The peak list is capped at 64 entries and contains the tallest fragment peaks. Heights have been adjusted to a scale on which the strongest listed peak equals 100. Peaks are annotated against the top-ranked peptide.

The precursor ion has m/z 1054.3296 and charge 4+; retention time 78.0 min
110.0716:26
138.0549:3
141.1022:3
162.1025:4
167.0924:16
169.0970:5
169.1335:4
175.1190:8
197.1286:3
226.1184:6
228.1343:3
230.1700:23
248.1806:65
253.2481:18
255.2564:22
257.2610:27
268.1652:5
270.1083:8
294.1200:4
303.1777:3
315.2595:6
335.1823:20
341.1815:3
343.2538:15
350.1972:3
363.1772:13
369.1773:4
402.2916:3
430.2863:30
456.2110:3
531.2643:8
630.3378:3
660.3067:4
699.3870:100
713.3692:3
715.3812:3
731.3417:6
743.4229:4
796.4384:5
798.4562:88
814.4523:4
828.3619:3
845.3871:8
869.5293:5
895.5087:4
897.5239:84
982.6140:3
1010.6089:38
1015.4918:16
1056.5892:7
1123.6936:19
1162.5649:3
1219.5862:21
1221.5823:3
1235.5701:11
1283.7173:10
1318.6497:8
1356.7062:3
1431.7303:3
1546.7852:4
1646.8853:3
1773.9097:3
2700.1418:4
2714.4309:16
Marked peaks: 175.12 is y1, 303.18 is y2, 531.26 is y4, 660.31 is y5, 731.34 is y6, 845.39 is y7, 1015.49 is y9, 1162.56 is y10, 1219.59 is y11, 828.36 is y7-NH3, 110.07 is Imm-H, 230.17 is whole tag
Leading candidate: [TMT6plex]-SPGDVFVIPASHPVAVK[TMT6plex]ASSNLHLLGFGINAENNQR (0.90)
Modified residues: a TMT 6/10/11-plex tag on the N-terminus and a TMT 6/10/11-plex tag on K17
Formula: C183[13C]8H303N51[15N]2O54
Precursor error: +2.2 ppm
Explained intensity: 15%
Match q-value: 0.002
Species: Pisum sativum
Specificity: one end was not made by the enzyme
Order not shown by the fragments: S1-L25, G28-I29

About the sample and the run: The sample was obtained from Lathyrus oleraceus subsp. oleraceus. Digest: trypsin. Recorded on Q Exactive.